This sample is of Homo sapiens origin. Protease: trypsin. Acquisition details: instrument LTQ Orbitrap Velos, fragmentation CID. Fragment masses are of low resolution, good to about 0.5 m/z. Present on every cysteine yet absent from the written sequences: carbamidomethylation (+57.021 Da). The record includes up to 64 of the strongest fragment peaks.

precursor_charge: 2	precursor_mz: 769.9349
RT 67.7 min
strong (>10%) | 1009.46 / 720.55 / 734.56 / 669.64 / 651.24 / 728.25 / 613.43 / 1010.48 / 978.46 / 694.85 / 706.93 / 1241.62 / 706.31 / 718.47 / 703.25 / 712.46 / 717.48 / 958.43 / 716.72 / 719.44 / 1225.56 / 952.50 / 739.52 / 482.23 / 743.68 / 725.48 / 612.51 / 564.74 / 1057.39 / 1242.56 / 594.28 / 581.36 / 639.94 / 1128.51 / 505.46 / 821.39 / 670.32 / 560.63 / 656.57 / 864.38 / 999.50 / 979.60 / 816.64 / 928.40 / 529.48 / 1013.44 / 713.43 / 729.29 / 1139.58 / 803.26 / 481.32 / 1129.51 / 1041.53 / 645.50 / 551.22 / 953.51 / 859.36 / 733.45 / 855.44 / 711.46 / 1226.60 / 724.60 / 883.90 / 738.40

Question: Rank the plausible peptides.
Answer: VTLSEGPHHVALFK[Label:2H(4)] (very high, 99%)

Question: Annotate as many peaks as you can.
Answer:
482.23	y4
581.36	y5 +V
718.47	y6 +H
855.44	y7 +H
952.50	y8 +P
1009.46	y9 +G
505.46	y9^2+
1225.56	y11 +SE
613.43	y11^2+
720.55	y13^2+ +TL
821.39	b8
958.43	b9 +H
1057.39	b10 +V
1128.51	b11 +A
1241.62	b12 +L
803.26	b8-H2O
953.51	y8 iso1
1010.48	y9 iso1
1129.51	b11 iso1
1226.60	y11 iso1
1242.56	b12 iso1

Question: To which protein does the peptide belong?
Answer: Dynamin-like GTPase OPA1, mitochondrial (OPA1, O60313), residues 329 to 342.

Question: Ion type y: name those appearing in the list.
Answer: y4, y5, y6, y7, y8, y9, y11 and y13.

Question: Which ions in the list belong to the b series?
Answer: b8, b9, b10, b11 and b12.